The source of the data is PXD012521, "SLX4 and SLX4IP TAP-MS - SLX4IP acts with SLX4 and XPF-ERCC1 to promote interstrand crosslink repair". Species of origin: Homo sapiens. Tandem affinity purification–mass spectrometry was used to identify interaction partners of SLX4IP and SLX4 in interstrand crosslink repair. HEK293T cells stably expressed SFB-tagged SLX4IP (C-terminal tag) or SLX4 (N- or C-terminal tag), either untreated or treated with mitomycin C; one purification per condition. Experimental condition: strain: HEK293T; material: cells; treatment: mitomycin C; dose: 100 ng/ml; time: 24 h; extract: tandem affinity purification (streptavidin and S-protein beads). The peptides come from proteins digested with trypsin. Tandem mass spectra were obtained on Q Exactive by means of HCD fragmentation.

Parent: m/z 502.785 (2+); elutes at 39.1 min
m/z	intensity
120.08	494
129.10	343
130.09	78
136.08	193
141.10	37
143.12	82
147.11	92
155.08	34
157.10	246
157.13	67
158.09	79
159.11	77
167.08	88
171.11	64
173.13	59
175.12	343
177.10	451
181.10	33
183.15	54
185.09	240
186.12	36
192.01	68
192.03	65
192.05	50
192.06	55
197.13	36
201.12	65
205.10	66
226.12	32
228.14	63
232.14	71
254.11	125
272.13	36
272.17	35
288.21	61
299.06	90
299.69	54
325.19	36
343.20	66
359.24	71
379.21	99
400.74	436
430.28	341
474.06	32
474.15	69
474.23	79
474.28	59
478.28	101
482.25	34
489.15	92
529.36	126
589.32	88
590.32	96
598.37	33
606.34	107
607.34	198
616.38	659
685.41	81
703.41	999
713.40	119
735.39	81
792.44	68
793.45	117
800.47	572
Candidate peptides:
* GFPSSVAALR (99%)
Modified residues: none | Calculated mass: 1003.5451 Da | Explained intensity: 63% | Backbone bonds with an ion: 7 of 9 | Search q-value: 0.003 | From protein: Structure-specific endonuclease subunit SLX1 (SLX1A, Q9BQ83) | Protein positions: 71-80 | Taxon: Homo sapiens | Peptide ends: one end was not made by the enzyme
Peak labels:
- imm(F), 120.08
- internal VA-28, 143.12
- internal PS-28, 157.10
- y1-17, 158.09
- internal PS-18, 167.08
- internal VA, 171.11
- y1, 175.12
- a2, 177.10
- internal PS, 185.09
- b2, 205.10
- internal PSS-18, 254.11
- internal PSS, 272.13
- y2, 288.21
- y6-18(2+), 299.69
- y7-18(2+), 343.20
- y3, 359.24
- y8(2+), 400.74
- y4, 430.28
- y6-18, 598.37
- y6, 616.38
- y7-18, 685.41
- y7, 703.41
- y8, 800.47